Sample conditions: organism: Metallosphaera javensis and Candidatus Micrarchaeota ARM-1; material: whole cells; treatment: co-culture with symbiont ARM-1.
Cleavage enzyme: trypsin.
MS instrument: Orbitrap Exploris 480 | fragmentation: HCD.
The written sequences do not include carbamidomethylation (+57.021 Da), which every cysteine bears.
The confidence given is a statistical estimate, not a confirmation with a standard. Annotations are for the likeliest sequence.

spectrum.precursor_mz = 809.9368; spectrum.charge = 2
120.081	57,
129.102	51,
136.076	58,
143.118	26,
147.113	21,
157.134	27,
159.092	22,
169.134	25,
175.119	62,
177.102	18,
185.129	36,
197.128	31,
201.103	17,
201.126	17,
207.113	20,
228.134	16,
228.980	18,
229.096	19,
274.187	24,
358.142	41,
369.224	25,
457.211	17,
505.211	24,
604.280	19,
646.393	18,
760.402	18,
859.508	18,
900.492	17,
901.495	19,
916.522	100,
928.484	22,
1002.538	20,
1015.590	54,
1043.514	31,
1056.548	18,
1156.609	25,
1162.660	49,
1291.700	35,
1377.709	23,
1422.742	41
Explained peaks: 175.119 is y1 +R; 646.393 is y6; 859.508 is y8 +NV; 916.522 is y9 +G; 1015.590 is y10 +V; 1162.660 is y11 +F; 1291.700 is y12 +E; 1422.742 is y13 +M; 760.402 is y14++ +P; 197.128 is b2 +VP; 457.211 is b4 +ME; 604.280 is b5 +F; 169.134 is a2; 358.142 is PME internal; 505.211 is PMEF internal; 120.081 is F immonium
Rank 1: VPMEFVGNVTAVLSR (confidence 99%)
Formula: C72H119N19O21S
Calculated monoisotopic mass: 1617.8549 Da
Error: +2.6 ppm
Bonds covered: 9 of 14
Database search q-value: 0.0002